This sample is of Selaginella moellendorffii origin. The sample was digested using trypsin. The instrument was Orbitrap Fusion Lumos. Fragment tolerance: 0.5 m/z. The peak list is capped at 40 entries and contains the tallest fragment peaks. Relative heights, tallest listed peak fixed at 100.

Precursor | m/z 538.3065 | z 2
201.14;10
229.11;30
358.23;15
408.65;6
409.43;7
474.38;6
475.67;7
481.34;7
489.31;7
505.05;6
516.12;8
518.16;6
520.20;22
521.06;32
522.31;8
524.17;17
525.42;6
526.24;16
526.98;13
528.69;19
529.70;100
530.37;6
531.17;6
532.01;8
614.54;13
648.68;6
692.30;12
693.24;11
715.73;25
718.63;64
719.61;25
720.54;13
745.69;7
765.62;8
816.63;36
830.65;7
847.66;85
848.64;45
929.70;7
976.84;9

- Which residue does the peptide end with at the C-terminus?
  K (lysine).

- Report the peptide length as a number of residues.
  Its length is 9 residues.

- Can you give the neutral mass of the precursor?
  The m/z less the proton mass (1.00728), all multiplied by 2, is 1074.598 Da.

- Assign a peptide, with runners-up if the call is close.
  VEEPVLYVK
Conf.: very high, 99%

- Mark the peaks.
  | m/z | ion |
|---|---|
| 409.43 | y3+ |
| 522.31 | y4+ |
| 718.63 | y6+ |
| 847.66 | y7+ |
| 976.84 | y8+ |
| 229.11 | b2+ |
| 358.23 | b3+ |
| 929.70 | b8+ |
| 201.14 | a2+ |
| 529.70 | parent-H2O++ |
| 719.61 | y6+ isotope |
| 848.64 | y7+ isotope |

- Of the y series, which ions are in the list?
  y3, y4, y6, y7 and y8.

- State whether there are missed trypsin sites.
  No, none.

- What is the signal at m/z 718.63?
  Identity of m/z 718.63: y6+ - the last 6 residues (PVLYVK), charge 1+.